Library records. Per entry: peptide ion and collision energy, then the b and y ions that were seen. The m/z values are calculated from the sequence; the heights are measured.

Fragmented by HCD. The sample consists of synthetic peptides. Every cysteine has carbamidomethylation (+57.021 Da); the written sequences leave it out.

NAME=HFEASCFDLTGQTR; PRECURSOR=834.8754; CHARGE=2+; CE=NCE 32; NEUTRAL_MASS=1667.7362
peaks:
175.119 (16%) = y1+
276.167 (3%) = y2+
285.135 (90%) = b2+
404.225 (2%) = y3+
414.177 (18%) = b3+
461.247 (9%) = y4+
485.214 (12%) = b4+
554.232 (4%) = b9++
562.294 (12%) = y5+
572.246 (5%) = b5+
675.378 (45%) = y6+
732.277 (4%) = b6+
766.346 (2%) = y13++
790.405 (15%) = y7+
879.345 (1%) = b7+
937.474 (18%) = y8+
994.372 (11%) = b8+
1097.504 (21%) = y9+
1107.456 (4%) = b9+
1184.536 (40%) = y10+
1255.574 (56%) = y11+
1384.616 (100%) = y12+
1531.685 (49%) = y13+

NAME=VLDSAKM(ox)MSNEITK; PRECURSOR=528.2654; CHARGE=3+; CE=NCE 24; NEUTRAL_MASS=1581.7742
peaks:
147.113 (1%) = y1+
213.160 (13%) = b2+
248.160 (2%) = y2+
328.187 (2%) = b3+
486.256 (1%) = b5+
549.270 (2%) = y9++
584.789 (2%) = y10++
604.330 (2%) = y5+
628.305 (10%) = y11++
685.818 (100%) = y12++
691.362 (4%) = y6+
742.360 (29%) = y13++
822.403 (2%) = y7+
969.438 (1%) = y8+

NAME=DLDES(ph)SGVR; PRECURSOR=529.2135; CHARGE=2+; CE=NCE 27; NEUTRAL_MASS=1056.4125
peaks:
175.119 (12%) = y1+
229.118 (51%) = b2+
274.187 (3%) = y2+
331.209 (8%) = y3+
344.145 (20%) = b3+
415.158 (10%) = y7++
418.241 (14%) = y4+
471.700 (6%) = y8++
473.188 (3%) = b4+
585.239 (19%) = y5+
714.282 (13%) = y6+
829.309 (100%) = y7+

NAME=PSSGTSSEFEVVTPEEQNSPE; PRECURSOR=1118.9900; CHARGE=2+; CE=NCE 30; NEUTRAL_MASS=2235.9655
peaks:
148.060 (3%) = y1+
185.092 (5%) = b2+
245.113 (100%) = y2+
332.145 (14%) = y3+
430.193 (8%) = b5+
446.188 (2%) = y4+
517.225 (4%) = b6+
574.247 (6%) = y5+
604.257 (2%) = b7+
703.289 (4%) = y6+
733.300 (15%) = b8+
880.368 (11%) = b9+
929.385 (39%) = y8+
1009.411 (23%) = b10+
1030.432 (30%) = y9+
1108.479 (33%) = b11+
1207.548 (29%) = b12+
1308.595 (14%) = b13+

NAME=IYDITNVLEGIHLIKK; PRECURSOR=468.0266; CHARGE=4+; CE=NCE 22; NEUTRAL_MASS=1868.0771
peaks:
147.113 (3%) = y1+
277.155 (3%) = b2+
350.894 (8%) = y9+++
383.917 (5%) = y10+++
392.182 (7%) = b3+
404.774 (13%) = y7++
421.931 (3%) = y11+++
469.295 (58%) = y8++
505.266 (7%) = b4+
525.837 (100%) = y9++
575.371 (16%) = y10++
586.005 (3%) = y15+++
606.313 (2%) = b5+
632.393 (16%) = y11++
638.435 (2%) = y5+
682.917 (7%) = y12++
720.356 (17%) = b6+
739.459 (2%) = y13++
808.540 (2%) = y7+
819.425 (7%) = b7+

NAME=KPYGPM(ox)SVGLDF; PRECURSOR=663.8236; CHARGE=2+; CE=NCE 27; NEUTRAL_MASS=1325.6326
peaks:
166.086 (43%) = y1+
226.155 (13%) = b2+
281.113 (100%) = y2+
389.218 (8%) = b3+
394.197 (3%) = y3+
438.718 (2%) = b8++
446.240 (5%) = b4+
451.219 (7%) = y4+
467.229 (9%) = b9++
523.771 (7%) = b10++
550.287 (2%) = y5+
581.284 (36%) = b11++
637.319 (2%) = y6+
690.328 (11%) = b6+
777.360 (13%) = b7+
876.428 (48%) = b8+
881.407 (2%) = y8+
933.450 (41%) = b9+
938.429 (2%) = y9+
1046.534 (61%) = b10+
1101.492 (2%) = y10+
1161.561 (34%) = b11+

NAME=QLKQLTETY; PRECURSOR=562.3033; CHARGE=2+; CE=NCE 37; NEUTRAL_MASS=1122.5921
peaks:
182.081 (100%) = y1+
242.150 (15%) = b2+
283.129 (58%) = y2+
370.245 (17%) = b3+
498.303 (8%) = b4+
611.388 (5%) = b5+
712.435 (3%) = b6+
841.478 (4%) = b7+
882.457 (4%) = y7+

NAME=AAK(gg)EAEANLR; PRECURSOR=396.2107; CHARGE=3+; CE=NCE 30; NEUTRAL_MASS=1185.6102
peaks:
143.081 (18%) = b2+
175.119 (29%) = y1+
193.113 (3%) = b3++
288.203 (19%) = y2+
293.153 (2%) = b5++
385.219 (25%) = b3+
402.246 (54%) = y3+
473.283 (100%) = y4+
514.262 (11%) = b4+
522.775 (3%) = y8++
585.299 (18%) = b5+
602.326 (42%) = y5+
673.363 (30%) = y6+
714.342 (5%) = b6+
785.379 (6%) = b7+
802.405 (19%) = y7+

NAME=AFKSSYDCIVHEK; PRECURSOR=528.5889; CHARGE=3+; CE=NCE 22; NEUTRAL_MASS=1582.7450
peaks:
147.113 (5%) = y1+
219.113 (10%) = b2+
393.202 (25%) = y6++
413.214 (17%) = y3+
450.716 (8%) = y7++
480.200 (7%) = b8++
512.283 (54%) = y4+
575.763 (7%) = y9++
619.280 (58%) = y10++
625.367 (20%) = y5+
654.806 (10%) = b11++
683.327 (100%) = y11++
684.335 (41%) = b6+
719.327 (5%) = b12++
785.397 (7%) = y6+
799.362 (22%) = b7+
959.393 (8%) = b8+

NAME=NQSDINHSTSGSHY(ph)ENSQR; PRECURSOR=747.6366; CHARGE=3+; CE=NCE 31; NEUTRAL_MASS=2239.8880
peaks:
175.119 (9%) = y1+
243.109 (49%) = b2+
303.178 (4%) = y2+
330.141 (7%) = b3+
390.210 (6%) = y3+
445.168 (10%) = b4+
504.252 (9%) = y4+
507.195 (17%) = y7++
550.711 (6%) = y8++
558.252 (3%) = b5+
579.222 (8%) = y9++
622.738 (10%) = y10++
633.295 (12%) = y5+
672.295 (2%) = b6+
673.262 (8%) = y11++
683.293 (5%) = b13++
716.778 (30%) = y12++
785.308 (28%) = y13++
804.807 (3%) = b14++
809.354 (3%) = b7+
842.329 (35%) = y14++
876.325 (20%) = y6+
896.386 (2%) = b8+
898.871 (23%) = y15++
956.385 (29%) = y16++
999.901 (100%) = y17++
1013.384 (6%) = y7+
1100.416 (3%) = y8+
1157.437 (5%) = y9+
1228.519 (2%) = b12+
1244.469 (5%) = y10+
1345.517 (4%) = y11+
1432.549 (5%) = y12+

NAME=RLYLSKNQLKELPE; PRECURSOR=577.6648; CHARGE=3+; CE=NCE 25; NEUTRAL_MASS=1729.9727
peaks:
245.113 (100%) = y2+
358.197 (3%) = y3+
433.256 (2%) = b3+
438.259 (3%) = b7++
485.764 (3%) = y8++
502.288 (3%) = b8++
546.340 (6%) = b4+
558.830 (3%) = b9++
615.335 (5%) = y5+
622.877 (6%) = b10++
633.372 (8%) = b5+
687.399 (10%) = b11++
728.419 (6%) = y6+
743.941 (92%) = b12++
761.467 (8%) = b6+
856.477 (2%) = y7+
970.520 (2%) = y8+

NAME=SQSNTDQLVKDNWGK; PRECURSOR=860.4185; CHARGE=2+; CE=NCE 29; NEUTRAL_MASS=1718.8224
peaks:
147.113 (17%) = y1+
204.134 (58%) = y2+
216.098 (83%) = b2+
303.130 (25%) = b3+
390.214 (25%) = y3+
504.257 (33%) = y4+
518.221 (17%) = b5+
619.283 (50%) = y5+
633.247 (17%) = b6+
652.336 (17%) = y11++
709.357 (33%) = y12++
747.378 (100%) = y6+
752.873 (92%) = y13++
816.902 (17%) = y14++
846.447 (67%) = y7+
874.390 (17%) = b8+
959.531 (42%) = y8+
973.458 (17%) = b9+
1087.589 (33%) = y9+
1202.616 (33%) = y10+
1216.580 (17%) = b11+
1303.664 (25%) = y11+
1330.623 (17%) = b12+
1417.707 (17%) = y12+
1504.739 (42%) = y13+
1516.703 (8%) = b13+

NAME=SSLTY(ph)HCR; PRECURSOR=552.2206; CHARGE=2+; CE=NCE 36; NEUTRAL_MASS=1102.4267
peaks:
175.071 (18%) = b2+
175.119 (17%) = y1+
288.155 (4%) = b3+
335.150 (26%) = y2+
358.123 (12%) = y4++
389.203 (3%) = b4+
408.647 (44%) = y5++
465.189 (29%) = y6++
472.209 (39%) = y3+
508.705 (14%) = y7++
715.238 (49%) = y4+
769.292 (2%) = b6+
816.286 (100%) = y5+
929.370 (24%) = y6+
1016.402 (3%) = y7+

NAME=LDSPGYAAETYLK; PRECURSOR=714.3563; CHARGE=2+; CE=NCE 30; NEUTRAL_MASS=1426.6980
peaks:
147.113 (12%) = y1+
229.118 (42%) = b2+
260.197 (8%) = y2+
316.150 (13%) = b3+
423.260 (8%) = y3+
470.225 (1%) = b5+
479.748 (2%) = y8++
524.308 (11%) = y4+
556.785 (100%) = y10++
600.301 (26%) = y11++
633.288 (1%) = b6+
653.350 (12%) = y5+
724.388 (32%) = y6+
795.425 (53%) = y7+
958.488 (28%) = y8+
1015.509 (49%) = y9+
1112.562 (42%) = y10+
1199.594 (13%) = y11+
1314.621 (7%) = y12+